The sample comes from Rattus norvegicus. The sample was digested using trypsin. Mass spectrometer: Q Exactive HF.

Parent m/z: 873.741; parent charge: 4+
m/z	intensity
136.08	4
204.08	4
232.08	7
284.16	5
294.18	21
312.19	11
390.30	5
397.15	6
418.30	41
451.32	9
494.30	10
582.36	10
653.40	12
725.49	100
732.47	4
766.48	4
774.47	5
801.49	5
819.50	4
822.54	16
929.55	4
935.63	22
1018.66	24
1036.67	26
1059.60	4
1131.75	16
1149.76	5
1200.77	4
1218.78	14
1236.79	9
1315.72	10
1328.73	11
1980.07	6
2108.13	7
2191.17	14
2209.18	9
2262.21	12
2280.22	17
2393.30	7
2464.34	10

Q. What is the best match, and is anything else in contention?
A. [TMTpro]-LNEIVDAANAVISHIDQTALAVYIAMK[TMTpro]
Estimated confidence: 0.99

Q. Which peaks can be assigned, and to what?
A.
Imm-Y	136.08
a1	390.30
b1	418.30
y1	451.32
y2	582.36
y3	653.40
y4	766.48
b4	774.47
y5	929.55
b7	1059.60
b10	1315.72
b16	1980.07
b17	2108.13
b18-H2O	2191.17
b18	2209.18
b19-H2O	2262.21
b19	2280.22
b20	2393.30
b21	2464.34

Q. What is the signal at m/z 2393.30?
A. The ion b20 gives the peak at m/z 2393.30; it corresponds to the first 20 residues (LNEIVDAANAVISHIDQTAL), charge 1+.

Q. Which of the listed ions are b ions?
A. b1, b4, b7, b10, b16, b17, b18, b19, b20 and b21.